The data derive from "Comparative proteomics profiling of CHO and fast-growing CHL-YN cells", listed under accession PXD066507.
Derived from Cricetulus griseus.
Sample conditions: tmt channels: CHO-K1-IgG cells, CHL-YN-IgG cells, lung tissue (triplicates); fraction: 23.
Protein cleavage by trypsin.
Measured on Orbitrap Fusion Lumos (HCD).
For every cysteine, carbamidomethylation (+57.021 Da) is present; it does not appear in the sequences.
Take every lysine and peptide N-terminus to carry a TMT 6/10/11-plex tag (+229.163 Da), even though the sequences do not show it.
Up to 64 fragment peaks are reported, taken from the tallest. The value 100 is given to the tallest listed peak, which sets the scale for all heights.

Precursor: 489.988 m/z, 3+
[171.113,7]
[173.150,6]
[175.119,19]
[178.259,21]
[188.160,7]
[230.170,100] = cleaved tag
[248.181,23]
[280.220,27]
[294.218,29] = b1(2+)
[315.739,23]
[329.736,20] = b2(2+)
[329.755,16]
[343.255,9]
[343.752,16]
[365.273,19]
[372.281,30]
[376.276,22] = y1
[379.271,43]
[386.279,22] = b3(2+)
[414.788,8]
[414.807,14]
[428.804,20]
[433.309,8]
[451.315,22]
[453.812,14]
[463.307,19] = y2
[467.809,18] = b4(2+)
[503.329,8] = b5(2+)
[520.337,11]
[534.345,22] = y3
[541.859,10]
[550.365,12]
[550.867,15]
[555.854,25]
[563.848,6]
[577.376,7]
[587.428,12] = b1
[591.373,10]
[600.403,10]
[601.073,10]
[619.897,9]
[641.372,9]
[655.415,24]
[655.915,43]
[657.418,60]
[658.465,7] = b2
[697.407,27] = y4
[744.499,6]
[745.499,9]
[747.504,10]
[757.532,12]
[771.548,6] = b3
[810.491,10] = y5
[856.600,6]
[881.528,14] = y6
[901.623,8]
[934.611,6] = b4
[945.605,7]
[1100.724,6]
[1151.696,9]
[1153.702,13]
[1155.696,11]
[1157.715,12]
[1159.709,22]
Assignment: KAIYASK
Reliability: 50%
Close rivals: KALYASK, 50%